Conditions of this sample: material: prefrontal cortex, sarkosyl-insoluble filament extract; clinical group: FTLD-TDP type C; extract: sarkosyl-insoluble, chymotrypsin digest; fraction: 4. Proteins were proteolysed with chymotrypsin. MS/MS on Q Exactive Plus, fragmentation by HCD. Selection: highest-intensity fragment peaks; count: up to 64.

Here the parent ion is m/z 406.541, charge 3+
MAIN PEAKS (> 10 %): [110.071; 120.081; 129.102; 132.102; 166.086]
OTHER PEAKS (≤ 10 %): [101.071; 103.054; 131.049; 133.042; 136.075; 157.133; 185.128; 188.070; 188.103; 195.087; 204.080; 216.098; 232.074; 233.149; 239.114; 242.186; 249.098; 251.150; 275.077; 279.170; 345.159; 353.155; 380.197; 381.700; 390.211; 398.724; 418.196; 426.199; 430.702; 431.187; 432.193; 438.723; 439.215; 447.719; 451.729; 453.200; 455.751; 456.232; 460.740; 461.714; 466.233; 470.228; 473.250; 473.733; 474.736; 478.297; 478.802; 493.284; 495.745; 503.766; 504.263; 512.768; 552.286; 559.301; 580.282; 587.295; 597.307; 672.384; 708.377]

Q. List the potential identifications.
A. NTHLNKC[Carbamidomethyl]ALF, 0.99

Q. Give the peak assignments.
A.
* 110.071 = H immonium
* 120.081 = F immonium
* 133.042 = C(cam) immonium
* 157.133 = internal AL-CO
* 166.086 = y1+
* 185.128 = internal AL
* 188.103 = a2+
* 204.080 = internal C[Carbamidomethyl]A-CO
* 216.098 = b2+
* 232.074 = internal C[Carbamidomethyl]A
* 239.114 = internal TH
* 251.150 = internal HL
* 279.170 = y2+
* 345.159 = internal C[Carbamidomethyl]AL
* 353.155 = b3+
* 426.199 = b7-NH3++
* 461.714 = b8-NH3++
* 470.228 = b8++
* 473.250 = internal KC[Carbamidomethyl]AL
* 493.284 = internal HLNK
* 552.286 = y9++
* 580.282 = b5+
* 708.377 = b6+

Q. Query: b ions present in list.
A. b2, b3, b5, b6 and b8.

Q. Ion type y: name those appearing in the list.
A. y1, y2 and y9.